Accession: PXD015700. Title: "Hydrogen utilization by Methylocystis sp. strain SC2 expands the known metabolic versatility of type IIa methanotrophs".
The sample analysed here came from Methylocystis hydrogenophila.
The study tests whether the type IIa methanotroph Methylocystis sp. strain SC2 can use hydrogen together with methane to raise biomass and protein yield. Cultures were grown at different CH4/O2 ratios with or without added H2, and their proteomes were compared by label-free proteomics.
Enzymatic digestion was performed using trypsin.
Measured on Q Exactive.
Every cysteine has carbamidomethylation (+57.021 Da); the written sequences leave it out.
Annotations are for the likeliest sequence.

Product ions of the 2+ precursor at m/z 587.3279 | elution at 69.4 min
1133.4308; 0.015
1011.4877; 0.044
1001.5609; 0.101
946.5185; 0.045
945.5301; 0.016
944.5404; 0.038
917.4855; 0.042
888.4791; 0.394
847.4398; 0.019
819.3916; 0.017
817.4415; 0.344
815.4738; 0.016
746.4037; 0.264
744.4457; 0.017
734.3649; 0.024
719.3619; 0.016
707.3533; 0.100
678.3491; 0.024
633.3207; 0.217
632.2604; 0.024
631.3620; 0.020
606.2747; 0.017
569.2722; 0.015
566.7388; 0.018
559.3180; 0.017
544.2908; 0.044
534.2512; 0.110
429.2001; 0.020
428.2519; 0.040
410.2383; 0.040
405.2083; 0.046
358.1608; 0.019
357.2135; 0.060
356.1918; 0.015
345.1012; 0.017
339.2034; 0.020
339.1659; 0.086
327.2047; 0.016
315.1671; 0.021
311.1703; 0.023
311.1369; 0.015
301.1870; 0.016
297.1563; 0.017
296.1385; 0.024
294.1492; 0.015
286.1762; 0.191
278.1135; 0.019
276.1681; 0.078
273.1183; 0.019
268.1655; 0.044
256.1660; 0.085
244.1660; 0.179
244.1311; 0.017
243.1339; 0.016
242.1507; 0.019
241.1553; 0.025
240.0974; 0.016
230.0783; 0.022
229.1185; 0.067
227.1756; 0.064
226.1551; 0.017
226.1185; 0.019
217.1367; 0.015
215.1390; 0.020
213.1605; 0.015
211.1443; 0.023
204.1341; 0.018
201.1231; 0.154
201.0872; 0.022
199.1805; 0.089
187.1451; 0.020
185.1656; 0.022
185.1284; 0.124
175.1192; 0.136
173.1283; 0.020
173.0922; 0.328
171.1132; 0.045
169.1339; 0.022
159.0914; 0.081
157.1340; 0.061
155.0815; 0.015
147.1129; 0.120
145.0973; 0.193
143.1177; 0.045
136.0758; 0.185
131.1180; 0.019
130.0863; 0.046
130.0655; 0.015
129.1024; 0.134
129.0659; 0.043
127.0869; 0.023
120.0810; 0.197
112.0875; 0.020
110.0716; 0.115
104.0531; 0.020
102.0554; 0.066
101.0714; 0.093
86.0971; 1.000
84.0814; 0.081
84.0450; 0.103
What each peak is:
* 175.1192 = y1 +R
* 276.1681 = y2 +T
* 405.2083 = y3 +E
* 633.3207 = y5 +ID
* 746.4037 = y6 +L
* 817.4415 = y7 +A
* 888.4791 = y8 +A
* 1001.5609 = y9 +L
* 173.0922 = b2 +TA
* 286.1762 = b3 +L
* 357.2135 = b4 +A
* 428.2519 = b5 +A
* 155.0815 = b2-H2O
* 268.1655 = b3-H2O
* 339.2034 = b4-H2O
* 410.2383 = b5-H2O
* 145.0973 = a2
* 157.1340 = int. AL-CO
* 185.1284 = int. AL
* 199.1805 = int. LI-CO
* 201.1231 = int. ID-CO
* 227.1756 = int. LI
* 229.1185 = int. ID
* 256.1660 = int. ALA
* 327.2047 = int. ALAA
* 358.1608 = int. IDE
* 84.0450 = immonium E-H2O
* 86.0971 = immonium L/I
* 102.0554 = immonium E
* 112.0875 = immonium R-NH3
Peptide call: TALAALIDETR
Assignment confidence: very strong
Also possible: none
Elemental formula: C50H88N14O18
Monoisotopic mass: 1172.6401 Da
Precursor mass error: +1.0 ppm
Explained intensity: 61%
Cleavages seen: 8 of 10
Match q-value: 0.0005